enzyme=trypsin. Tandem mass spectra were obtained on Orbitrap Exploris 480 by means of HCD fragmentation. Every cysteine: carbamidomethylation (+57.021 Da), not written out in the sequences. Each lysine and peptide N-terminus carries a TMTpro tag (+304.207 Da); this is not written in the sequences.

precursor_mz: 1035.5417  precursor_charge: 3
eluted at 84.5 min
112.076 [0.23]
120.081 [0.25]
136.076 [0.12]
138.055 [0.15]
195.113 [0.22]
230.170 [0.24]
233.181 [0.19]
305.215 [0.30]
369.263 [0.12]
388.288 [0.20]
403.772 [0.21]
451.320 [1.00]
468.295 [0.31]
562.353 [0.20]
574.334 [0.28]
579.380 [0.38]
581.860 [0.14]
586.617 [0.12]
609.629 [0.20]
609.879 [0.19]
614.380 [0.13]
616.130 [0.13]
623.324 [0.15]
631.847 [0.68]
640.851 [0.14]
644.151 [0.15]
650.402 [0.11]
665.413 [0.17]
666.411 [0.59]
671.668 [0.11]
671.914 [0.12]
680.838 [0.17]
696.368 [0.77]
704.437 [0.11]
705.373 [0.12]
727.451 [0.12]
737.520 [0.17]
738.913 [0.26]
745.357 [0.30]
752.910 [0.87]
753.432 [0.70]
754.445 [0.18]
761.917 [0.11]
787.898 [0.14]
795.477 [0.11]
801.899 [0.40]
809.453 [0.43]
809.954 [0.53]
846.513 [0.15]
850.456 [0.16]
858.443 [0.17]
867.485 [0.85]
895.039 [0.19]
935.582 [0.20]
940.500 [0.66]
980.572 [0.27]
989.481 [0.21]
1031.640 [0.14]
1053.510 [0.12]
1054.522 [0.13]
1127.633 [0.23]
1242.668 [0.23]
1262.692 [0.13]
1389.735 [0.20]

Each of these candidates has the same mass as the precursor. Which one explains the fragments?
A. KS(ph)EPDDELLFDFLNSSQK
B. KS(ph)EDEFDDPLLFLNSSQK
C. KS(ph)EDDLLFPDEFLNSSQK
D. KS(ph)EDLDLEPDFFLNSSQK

A (KS(ph)EPDDELLFDFLNSSQK).

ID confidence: confident
Labelled peaks: [(451.320, "y_1+"), (579.380, "y_2+"), (666.411, "y_3+"), (867.485, "y_5+"), (980.572, "y_6+"), (1127.633, "y_7+"), (1242.668, "y_8+"), (1389.735, "y_9+"), (737.520, "b_1+"), (369.263, "b_1++"), (623.324, "b_5++"), (680.838, "b_6++"), (745.357, "b_7++"), (801.899, "b_8++"), (858.443, "b_9++"), (989.481, "b_11++"), (562.353, "y_2-NH3+"), (850.456, "y_5-NH3+"), (403.772, "b_2-H3PO4++"), (935.582, "b_3-H3PO4+"), (468.295, "b_3-H3PO4++"), (574.334, "b_5-H3PO4++"), (1262.692, "b_6-H3PO4+"), (631.847, "b_6-H3PO4++"), (696.368, "b_7-H3PO4++"), (752.910, "b_8-H3PO4++"), (809.453, "b_9-H3PO4++"), (940.500, "b_11-H3PO4++"), (120.081, "imm(F)"), (305.215, "whole tag"), (809.954, "b_9-H3PO4++ isotope")]